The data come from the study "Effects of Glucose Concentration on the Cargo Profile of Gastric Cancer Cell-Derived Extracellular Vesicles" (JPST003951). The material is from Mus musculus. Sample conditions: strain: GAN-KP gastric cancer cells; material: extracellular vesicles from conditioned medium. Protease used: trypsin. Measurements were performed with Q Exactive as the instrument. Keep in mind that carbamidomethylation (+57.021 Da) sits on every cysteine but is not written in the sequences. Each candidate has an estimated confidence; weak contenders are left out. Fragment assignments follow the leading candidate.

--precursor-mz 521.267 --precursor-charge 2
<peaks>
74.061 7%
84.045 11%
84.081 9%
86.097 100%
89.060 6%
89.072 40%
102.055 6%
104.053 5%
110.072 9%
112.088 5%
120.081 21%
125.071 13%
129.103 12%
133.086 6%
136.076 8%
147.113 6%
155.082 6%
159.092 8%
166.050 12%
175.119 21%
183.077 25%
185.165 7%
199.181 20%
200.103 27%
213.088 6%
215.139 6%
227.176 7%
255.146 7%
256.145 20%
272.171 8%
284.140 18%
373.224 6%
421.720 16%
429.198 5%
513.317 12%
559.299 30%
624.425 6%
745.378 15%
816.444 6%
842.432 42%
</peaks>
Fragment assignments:
| m/z | ion |
|---|---|
| 74.061 | imm. T |
| 84.045 | imm. Q-NH3 |
| 112.088 | imm. R-NH3 |
| 159.092 | imm. W |
| 175.119 | y(1) |
| 183.077 | b(2)-NH3 |
| 200.103 | b(2) |
| 255.146 | y(2)-NH3 |
| 272.171 | y(2) |
| 373.224 | y(3) |
| 421.720 | y(6)²⁺ |
| 559.299 | y(4) |
| 745.378 | y(5) |
| 842.432 | y(6) |
Likeliest peptide: AQPWWTPR
Estimated probability: 99%
Formula: C50H68N14O11
Backbone bonds with an ion: 6 of 7
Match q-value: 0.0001